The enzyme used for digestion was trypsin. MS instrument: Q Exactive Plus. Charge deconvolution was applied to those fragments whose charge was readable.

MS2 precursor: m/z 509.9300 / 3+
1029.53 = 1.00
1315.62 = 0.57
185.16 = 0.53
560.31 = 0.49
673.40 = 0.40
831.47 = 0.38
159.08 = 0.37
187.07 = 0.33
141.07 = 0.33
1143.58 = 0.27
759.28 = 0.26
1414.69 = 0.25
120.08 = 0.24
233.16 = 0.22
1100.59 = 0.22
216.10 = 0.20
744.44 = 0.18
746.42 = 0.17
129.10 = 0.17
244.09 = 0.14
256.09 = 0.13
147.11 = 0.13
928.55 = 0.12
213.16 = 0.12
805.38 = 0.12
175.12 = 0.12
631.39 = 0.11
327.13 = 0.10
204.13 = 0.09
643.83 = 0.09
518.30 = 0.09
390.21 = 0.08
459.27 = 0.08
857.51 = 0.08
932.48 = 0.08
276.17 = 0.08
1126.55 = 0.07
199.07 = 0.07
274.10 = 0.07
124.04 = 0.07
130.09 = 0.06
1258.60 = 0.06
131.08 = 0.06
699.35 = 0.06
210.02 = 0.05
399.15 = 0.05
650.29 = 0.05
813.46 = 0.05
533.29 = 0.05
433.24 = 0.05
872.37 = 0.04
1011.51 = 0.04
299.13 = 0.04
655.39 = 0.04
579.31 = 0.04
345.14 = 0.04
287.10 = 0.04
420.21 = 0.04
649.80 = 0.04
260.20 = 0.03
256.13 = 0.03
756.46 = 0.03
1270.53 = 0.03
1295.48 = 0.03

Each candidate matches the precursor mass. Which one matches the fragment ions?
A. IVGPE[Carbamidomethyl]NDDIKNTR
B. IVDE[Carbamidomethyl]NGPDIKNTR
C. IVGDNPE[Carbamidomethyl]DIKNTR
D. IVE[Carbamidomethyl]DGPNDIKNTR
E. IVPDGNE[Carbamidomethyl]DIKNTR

The peptide is IVGDNPE[Carbamidomethyl]DIKNTR (C). Matched ions (b and y): 10 for A, 9 for B, 13 for C, 9 for D and 10 for E.

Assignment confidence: 90%
Interpreted peaks:
  1029.53 y8
  1315.62 y11
  185.16 a2
  1143.58 y9
  1414.69 y12
  746.42 y6
  213.16 b2
  175.12 y1
  631.39 y5
  327.13 internal DNP
  518.30 y4
  390.21 y3
  932.48 y7
  276.17 y2
  1126.55 y9-NH3
  1258.60 y10
  399.15 internal PE[Carbamidomethyl]D
  287.10 internal GDN
  649.80 y11-NH3^2